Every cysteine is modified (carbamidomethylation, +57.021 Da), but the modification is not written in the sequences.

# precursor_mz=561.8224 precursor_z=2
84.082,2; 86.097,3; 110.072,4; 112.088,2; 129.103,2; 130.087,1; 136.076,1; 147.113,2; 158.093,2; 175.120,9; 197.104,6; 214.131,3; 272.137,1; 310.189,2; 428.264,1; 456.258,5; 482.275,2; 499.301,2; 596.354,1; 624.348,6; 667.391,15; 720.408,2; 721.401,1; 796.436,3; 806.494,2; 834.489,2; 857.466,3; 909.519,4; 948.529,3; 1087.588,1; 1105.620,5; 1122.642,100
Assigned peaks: y1 +R = 175.120 | y4 +PLN = 499.301 | y6 +PA = 667.391 | y7 +E = 796.436 | y8 +I = 909.519 | b2 +GR = 214.131 | b4 +IE = 456.258 | b6 +PA = 624.348 | b7 +P = 721.401 | b8 +L = 834.489 | b9 +N = 948.529 | y1-NH3 = 158.093 | y2-NH3 = 272.137 | y4-NH3 = 482.275 | b2-NH3 = 197.104 | b3-NH3 = 310.189 | a4 = 428.264 | a6 = 596.354 | a8 = 806.494 | precursor = 1122.642 | immonium L/I = 86.097 | immonium R-NH3 = 112.088
Peptide candidates:
* GRIEPAPLNR - confident, 99%
Modifications: none; Calculated mass: 1121.6305 Da; Precursor error: -0.3 ppm; Bond coverage: 7 of 9; Source protein: Endonuclease YhcR (yhcR2, A0ABY3ZAI3); Location: 589-598

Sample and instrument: The biological source of the sample is Streptomyces rimosus subsp. rimosus. Recorded for this sample: material: cells. The digesting enzyme was trypsin. MS instrument: Q Exactive HF. Fragment m/z values are singly charged equivalents where a charge could be assigned, and as recorded otherwise.